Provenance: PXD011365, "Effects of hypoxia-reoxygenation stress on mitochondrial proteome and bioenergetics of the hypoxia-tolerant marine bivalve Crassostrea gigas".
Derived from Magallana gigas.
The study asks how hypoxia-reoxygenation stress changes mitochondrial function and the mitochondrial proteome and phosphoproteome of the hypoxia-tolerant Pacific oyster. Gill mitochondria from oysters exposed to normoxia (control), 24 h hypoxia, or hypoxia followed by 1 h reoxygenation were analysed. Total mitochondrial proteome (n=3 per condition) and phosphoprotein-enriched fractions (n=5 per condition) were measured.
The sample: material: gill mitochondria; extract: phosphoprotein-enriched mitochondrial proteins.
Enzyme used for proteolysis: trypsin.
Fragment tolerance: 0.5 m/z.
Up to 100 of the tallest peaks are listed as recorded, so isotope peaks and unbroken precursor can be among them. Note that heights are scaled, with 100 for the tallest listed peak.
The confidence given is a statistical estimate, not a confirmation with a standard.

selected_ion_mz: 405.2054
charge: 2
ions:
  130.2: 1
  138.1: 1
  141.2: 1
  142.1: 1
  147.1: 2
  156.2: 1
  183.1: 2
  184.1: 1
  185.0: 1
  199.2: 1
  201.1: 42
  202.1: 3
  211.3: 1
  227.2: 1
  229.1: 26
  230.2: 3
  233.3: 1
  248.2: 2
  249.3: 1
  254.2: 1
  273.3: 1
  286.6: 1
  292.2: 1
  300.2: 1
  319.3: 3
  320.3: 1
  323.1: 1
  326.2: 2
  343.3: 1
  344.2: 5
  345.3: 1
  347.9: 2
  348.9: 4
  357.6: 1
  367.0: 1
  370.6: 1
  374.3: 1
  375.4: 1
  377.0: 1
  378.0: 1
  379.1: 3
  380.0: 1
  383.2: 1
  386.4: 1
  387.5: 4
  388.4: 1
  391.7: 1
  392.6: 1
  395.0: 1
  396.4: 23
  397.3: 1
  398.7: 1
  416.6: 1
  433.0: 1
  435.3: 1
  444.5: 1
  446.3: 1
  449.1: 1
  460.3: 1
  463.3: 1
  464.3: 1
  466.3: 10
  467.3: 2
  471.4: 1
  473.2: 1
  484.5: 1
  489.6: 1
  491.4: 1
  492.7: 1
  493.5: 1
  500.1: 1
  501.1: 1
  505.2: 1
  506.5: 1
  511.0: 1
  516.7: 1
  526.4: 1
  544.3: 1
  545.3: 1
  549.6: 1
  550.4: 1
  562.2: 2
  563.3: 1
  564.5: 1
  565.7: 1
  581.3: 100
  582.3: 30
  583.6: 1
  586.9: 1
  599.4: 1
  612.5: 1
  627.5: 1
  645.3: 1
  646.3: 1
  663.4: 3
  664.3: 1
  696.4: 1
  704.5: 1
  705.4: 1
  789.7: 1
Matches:
* DLDFATK (strong)
* DIDAFTK (very weak)
More than one sequence is compatible with the scan.
Modified residues: none | Theoretical neutral mass: 808.3967 Da | Precursor error: -0.5 ppm | Bonds covered: 5 of 6 | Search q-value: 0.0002 | Residues whose order the peaks leave open: D1-L2
Fragment ions (best match):
mz,ion
201.1,a2
229.1,b2
248.2,y2
319.3,y3
344.2,b3
396.4,prec-H2O 2+
466.3,y4
467.3,y4 M+1
562.2,b5
581.3,y5
582.3,y5 M+1
663.4,b6
664.3,b6 M+1